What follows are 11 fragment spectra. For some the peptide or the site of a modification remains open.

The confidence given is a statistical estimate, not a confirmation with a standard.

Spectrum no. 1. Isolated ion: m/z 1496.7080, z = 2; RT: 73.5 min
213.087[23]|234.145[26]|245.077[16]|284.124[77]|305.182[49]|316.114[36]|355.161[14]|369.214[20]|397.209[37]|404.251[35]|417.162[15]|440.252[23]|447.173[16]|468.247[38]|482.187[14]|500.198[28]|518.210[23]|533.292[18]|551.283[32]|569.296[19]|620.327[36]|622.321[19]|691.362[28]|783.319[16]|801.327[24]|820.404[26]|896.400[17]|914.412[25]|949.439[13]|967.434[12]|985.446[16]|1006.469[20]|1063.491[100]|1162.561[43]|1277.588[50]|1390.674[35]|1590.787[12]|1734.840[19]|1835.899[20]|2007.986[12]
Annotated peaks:
213.087,internal-PD
234.145,y2
245.077,internal-DE
284.124,internal-APD
305.182,y3
316.114,internal-DEA
355.161,internal-APDA
397.209,internal-PDAL
404.251,y4
417.162,internal-TDEA
447.173,b4
468.247,internal-PDALA
500.198,b5-H2O
518.210,b5
533.292,y5
569.296,internal-PDALAT
620.327,y6
691.362,y7
783.319,b8-H2O
801.327,b8
820.404,y8
896.400,b9-H2O
914.412,b9
967.434,b10-H2O
985.446,b10
1006.469,y10
1063.491,y11
1162.561,y12
1277.588,y13
1390.674,y14
1590.787,y16
1734.840,y18
1835.899,y19
2007.986,y21
Leading candidate: TTDEAPDALATATGSSIIDVGGEEASEVASK
Assignment confidence: 0.99
Modified residues: none
Chemical formula: C123H202N32O54
Calculated monoisotopic mass: 2991.4044 Da
Share of listed intensity explained: 89%
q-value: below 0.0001
Measured neutral mass: 2991.401 Da
Stretches of unproven order: T1-E4, P6-A8, T11-A12, G14-S15, S16-I17, G22-E23, S30-K31

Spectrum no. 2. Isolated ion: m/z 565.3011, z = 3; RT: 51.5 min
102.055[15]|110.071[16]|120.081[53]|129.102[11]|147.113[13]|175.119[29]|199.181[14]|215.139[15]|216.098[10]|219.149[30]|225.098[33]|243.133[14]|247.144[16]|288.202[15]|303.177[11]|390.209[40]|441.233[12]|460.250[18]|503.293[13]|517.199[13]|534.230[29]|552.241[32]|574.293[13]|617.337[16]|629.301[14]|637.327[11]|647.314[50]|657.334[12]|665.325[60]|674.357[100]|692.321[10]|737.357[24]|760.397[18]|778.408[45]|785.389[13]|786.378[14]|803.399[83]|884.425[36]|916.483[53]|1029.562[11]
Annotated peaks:
102.055,imm E
110.071,imm H
175.119,y1
215.139,internal-TI
216.098,internal-SQ
225.098,b2
243.133,internal-LE
303.177,y2
390.209,y3
441.233,internal-PETI
503.293,y4
534.230,b5-H2O
552.241,b5
617.337,y5
637.327,a6
647.314,b6-H2O
657.334,y6-NH3
665.325,b6
674.357,y6
760.397,b14 2+
778.408,b7
785.389,y7-H2O
786.378,y7-NH3
803.399,y7
916.483,y8
1029.562,y9
Leading candidate: HSPETIILEGNLSQR
Assignment confidence: 0.99
Modified residues: none
Chemical formula: C72H120N22O25
Calculated monoisotopic mass: 1692.8795 Da
Share of listed intensity explained: 73%
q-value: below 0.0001
Protein's organism: Drosophila melanogaster
Measured neutral mass: 1692.881 Da
Stretches of unproven order: H1-S2, P3-T5

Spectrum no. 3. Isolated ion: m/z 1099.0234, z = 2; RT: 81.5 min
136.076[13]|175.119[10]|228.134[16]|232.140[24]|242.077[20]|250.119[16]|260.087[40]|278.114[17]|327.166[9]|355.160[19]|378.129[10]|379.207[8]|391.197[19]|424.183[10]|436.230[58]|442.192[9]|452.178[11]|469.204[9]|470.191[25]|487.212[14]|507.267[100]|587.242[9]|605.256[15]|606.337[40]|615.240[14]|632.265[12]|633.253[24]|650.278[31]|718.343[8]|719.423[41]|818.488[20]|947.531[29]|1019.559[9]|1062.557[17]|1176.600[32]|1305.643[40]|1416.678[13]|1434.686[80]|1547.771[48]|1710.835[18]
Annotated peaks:
136.076,imm Y
175.119,y1
228.134,internal-LN
232.140,y2
242.077,b3-H2O
250.119,internal-NY-CO
260.087,b3
278.114,internal-NY
355.160,b4-H2O
379.207,y3
391.197,internal-LNY
436.230,y4
469.204,b5-H2O
470.191,b5-NH3
487.212,b5
507.267,y5
606.337,y6
632.265,b6-H2O
633.253,b6-NH3
650.278,b6
719.423,y7
818.488,y8
947.531,y9
1062.557,y10
1176.600,y11
1305.643,y12
1416.678,y13-H2O
1434.686,y13
1547.771,y14
1710.835,y15
Leading candidate: DGSLNYIEENDEVLVAGFGR
Assignment confidence: 0.99
Modified residues: none
Chemical formula: C95H145N25O35
Calculated monoisotopic mass: 2196.0335 Da
Share of listed intensity explained: 89%
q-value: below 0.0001
Protein's organism: Drosophila melanogaster
Measured neutral mass: 2196.032 Da
Stretches of unproven order: D1-S3, L4-N5

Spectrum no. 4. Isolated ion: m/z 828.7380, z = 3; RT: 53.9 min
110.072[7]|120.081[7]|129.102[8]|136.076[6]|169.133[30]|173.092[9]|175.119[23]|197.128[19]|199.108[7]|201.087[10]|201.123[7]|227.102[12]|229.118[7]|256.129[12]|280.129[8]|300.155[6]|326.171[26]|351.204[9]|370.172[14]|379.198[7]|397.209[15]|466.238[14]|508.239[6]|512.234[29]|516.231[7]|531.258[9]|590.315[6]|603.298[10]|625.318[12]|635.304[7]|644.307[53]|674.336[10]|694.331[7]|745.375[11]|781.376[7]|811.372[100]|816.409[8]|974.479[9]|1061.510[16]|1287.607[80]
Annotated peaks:
110.072,imm H
136.076,imm Y
169.133,internal-PV-CO
173.092,a2
175.119,y1
197.128,internal-PV
199.108,internal-PE-CO
201.087,b2
201.123,internal-VE-CO
227.102,internal-PE
229.118,internal-VE
280.129,b3-H2O
300.155,internal-VEA
326.171,internal-PVE
379.198,b4-H2O
397.209,b4
466.238,y4
508.239,b5-H2O
512.234,internal-PVEAD
531.258,y11 2+
603.298,y5
625.318,internal-PVEADI
635.304,y13-H2O 2+
644.307,y13 2+
674.336,y6
745.375,y7
816.409,y8
974.479,y10
1061.510,y11
1287.607,y13
Leading candidate: EAPVEADIVSSVPESGTAAAHGYAR
Assignment confidence: 0.90
Modified residues: none
Chemical formula: C106H166N30O39
Calculated monoisotopic mass: 2483.1928 Da
Share of listed intensity explained: 73%
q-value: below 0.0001
Measured neutral mass: 2483.192 Da
Stretches of unproven order: E1-A2, P3-V4, E5-V12, P13-E14, G16-T17, G22-A24

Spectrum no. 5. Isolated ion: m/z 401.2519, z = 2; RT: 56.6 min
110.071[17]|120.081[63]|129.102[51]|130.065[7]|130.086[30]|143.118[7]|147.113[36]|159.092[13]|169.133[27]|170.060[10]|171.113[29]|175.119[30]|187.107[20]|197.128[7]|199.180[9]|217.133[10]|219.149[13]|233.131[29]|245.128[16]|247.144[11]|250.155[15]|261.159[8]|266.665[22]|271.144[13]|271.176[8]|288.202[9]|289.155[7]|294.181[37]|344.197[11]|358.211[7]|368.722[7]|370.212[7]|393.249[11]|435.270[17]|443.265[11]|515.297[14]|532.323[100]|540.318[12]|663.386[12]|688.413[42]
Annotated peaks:
120.081,imm F
143.118,a2
169.133,internal-VP-CO
171.113,b2
175.119,y1
197.128,internal-VP
217.133,internal-PF-CO
245.128,internal-PF
261.159,internal-FI
266.665,y4 2+
271.176,y2-NH3
288.202,y2
344.197,internal-VPF
358.211,internal-PFI
435.270,y3
515.297,y4-NH3
532.323,y4
688.413,y6
Leading candidate: IGVPFIR
Assignment confidence: 0.99
Modified residues: none
Chemical formula: C39H64N10O8
Calculated monoisotopic mass: 800.4909 Da
Share of listed intensity explained: 53%
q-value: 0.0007
Protein's organism: Drosophila melanogaster
Measured neutral mass: 800.489 Da
Stretches of unproven order: none

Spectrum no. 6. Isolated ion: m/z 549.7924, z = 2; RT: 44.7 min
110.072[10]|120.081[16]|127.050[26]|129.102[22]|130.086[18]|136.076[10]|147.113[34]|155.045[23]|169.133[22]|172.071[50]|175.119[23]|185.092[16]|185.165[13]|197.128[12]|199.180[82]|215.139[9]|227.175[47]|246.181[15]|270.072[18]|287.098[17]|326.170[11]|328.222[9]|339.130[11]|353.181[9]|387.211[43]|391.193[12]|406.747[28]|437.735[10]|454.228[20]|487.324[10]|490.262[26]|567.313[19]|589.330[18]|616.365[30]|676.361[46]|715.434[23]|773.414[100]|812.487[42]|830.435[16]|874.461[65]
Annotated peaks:
129.102,y1-H2O
130.086,y1-NH3
147.113,y1
155.045,b2-NH3
172.071,b2
246.181,y2
270.072,b3-NH3
287.098,b3
326.170,internal-PVE
406.747,y7 2+
454.228,internal-PVEQ
487.324,y4
567.313,internal-PVEQL
616.365,y5
715.434,y6
812.487,y7
Leading candidate: GNDPVEQLVK
Assignment confidence: 0.99
Modified residues: none
Chemical formula: C47H79N13O17
Calculated monoisotopic mass: 1097.5717 Da
Share of listed intensity explained: 37%
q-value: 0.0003
Protein's organism: Drosophila melanogaster
Measured neutral mass: 1097.570 Da
Stretches of unproven order: G1-N2, Q7-L8

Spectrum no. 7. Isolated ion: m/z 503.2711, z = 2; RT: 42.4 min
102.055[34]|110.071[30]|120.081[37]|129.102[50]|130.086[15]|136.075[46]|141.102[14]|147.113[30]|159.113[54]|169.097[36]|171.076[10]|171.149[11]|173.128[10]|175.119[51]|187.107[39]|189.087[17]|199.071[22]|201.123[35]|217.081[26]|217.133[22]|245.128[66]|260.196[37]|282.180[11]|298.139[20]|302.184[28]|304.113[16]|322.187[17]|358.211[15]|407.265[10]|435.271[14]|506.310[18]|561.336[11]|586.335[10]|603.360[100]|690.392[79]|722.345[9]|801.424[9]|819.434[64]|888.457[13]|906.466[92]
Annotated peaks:
102.055,imm E
120.081,imm F
159.113,a2
169.097,b2-H2O
175.119,y1
187.107,b2
189.087,internal-SE-CO
199.071,internal-SE-H2O
217.081,internal-SE
282.180,internal-PAL
298.139,b3-H2O
302.184,y5 2+
304.113,internal-SES
322.187,y2
435.271,y3
506.310,y4
586.335,y5-NH3
603.360,y5
690.392,y6
801.424,y7-H2O
819.434,y7
888.457,y8-H2O
906.466,y8
Leading candidate: VSESPALFR
Assignment confidence: 0.99
Modified residues: none
Chemical formula: C45H72N12O14
Calculated monoisotopic mass: 1004.5291 Da
Share of listed intensity explained: 66%
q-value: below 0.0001
Protein's organism: Drosophila melanogaster
Measured neutral mass: 1004.528 Da
Stretches of unproven order: none

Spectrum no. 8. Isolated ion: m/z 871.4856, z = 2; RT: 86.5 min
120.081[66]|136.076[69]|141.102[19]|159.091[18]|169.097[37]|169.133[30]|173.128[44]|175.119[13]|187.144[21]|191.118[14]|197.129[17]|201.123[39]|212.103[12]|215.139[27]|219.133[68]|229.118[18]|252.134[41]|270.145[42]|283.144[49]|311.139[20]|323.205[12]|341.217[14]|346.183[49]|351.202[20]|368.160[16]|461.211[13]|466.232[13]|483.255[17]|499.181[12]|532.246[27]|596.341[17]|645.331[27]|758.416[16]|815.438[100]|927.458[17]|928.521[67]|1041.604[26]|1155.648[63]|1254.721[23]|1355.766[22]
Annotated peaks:
120.081,imm F
141.102,internal-AP-CO
169.097,internal-AP
173.128,internal-TV-CO
175.119,y1
191.118,a2
201.123,internal-TV
252.134,internal-PAT-H2O
270.145,internal-PAT
341.217,internal-NLL
346.183,y3
461.211,y4
483.255,internal-PATVN
532.246,y5
596.341,internal-PATVNL
645.331,y6
758.416,y7
815.438,y8
928.521,y9
1041.604,y10
1155.648,y11
1254.721,y12
1355.766,y13
Leading candidate: FAPATVNLLGLLADNGR
Assignment confidence: 0.99
Modified residues: none
Chemical formula: C78H128N22O23
Calculated monoisotopic mass: 1740.9523 Da
Share of listed intensity explained: 64%
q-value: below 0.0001
Measured neutral mass: 1740.957 Da
Stretches of unproven order: F1-A4, N15-G16

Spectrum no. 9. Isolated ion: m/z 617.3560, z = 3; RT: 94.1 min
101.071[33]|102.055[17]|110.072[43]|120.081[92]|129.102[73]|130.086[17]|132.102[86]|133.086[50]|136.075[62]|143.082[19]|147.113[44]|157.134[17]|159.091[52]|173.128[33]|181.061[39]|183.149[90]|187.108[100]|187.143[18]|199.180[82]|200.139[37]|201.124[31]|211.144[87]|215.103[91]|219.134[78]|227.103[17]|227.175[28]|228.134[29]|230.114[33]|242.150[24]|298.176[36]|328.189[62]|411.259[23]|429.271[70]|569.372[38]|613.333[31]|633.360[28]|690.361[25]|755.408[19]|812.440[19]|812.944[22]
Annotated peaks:
101.071,imm Q
102.055,imm E
110.072,imm H
120.081,imm F
129.102,y1-H2O
130.086,y1-NH3
147.113,y1
199.180,a2
227.175,b2
633.360,y5
690.361,y12-NH3 2+
812.440,y14 2+
812.944,y14 2+ 13C
Leading candidate: LLNLQAGEHLKPEFLK
Assignment confidence: 0.60
Measured neutral mass: 1849.046 Da

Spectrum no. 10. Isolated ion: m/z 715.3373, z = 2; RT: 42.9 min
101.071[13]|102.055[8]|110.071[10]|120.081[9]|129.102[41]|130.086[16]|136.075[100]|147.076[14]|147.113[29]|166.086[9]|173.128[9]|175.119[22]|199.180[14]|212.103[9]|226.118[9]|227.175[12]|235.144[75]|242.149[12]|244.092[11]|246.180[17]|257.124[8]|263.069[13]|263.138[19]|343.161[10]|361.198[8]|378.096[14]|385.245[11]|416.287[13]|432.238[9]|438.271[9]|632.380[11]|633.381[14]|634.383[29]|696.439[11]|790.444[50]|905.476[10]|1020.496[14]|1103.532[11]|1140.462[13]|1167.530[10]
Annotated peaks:
129.102,y1-H2O
130.086,y1-NH3
136.075,imm Y
147.113,y1
212.103,internal-PN
235.144,a2
246.180,y2
263.069,internal-M(ox)D
263.138,b2
378.096,internal-M(ox)DD
416.287,y4
790.444,y7
905.476,y8
1020.496,y9
1103.532,y10-CH4SO
1167.530,y10
Leading candidate: YVM(ox)DDPNYGIVK
Assignment confidence: 0.99
Modified residues: oxidation on M3
Chemical formula: C64H96N14O21S
Calculated monoisotopic mass: 1428.6595 Da
Share of listed intensity explained: 61%
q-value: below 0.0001
Protein's organism: Drosophila melanogaster
Measured neutral mass: 1428.660 Da
Stretches of unproven order: Y1-V2, P6-Y8, G9-I10

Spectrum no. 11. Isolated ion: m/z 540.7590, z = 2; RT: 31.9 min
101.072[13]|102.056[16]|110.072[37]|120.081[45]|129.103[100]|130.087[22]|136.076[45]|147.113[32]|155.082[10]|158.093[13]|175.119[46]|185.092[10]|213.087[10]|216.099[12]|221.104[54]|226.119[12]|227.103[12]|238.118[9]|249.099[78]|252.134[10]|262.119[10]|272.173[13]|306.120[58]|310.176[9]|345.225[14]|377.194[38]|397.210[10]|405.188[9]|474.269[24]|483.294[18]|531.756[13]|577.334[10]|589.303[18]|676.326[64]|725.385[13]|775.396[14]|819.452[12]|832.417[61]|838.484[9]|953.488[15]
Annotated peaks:
101.072,imm Q
102.056,imm E
110.072,imm H
158.093,y1-NH3
175.119,y1
221.104,a2
249.099,b2
306.120,b3
345.225,y3
377.194,a4
405.188,b4
474.269,y4
531.756,prec-H2O 2+
676.326,y6
775.396,y7
832.417,y8
Leading candidate: (pyro)-QHGVSDELGR
Assignment confidence: 0.99
Modified residues: cyclisation to pyroglutamate on the N-terminus
Chemical formula: C44H69N15O17
Calculated monoisotopic mass: 1079.4996 Da
Share of listed intensity explained: 54%
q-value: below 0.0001
Measured neutral mass: 1079.503 Da
Stretches of unproven order: Q1-H2, S5-D6, L8-G9

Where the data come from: Sample from Drosophila melanogaster. The enzyme used for digestion was trypsin. Which instrument and fragmentation? Q Exactive and HCD.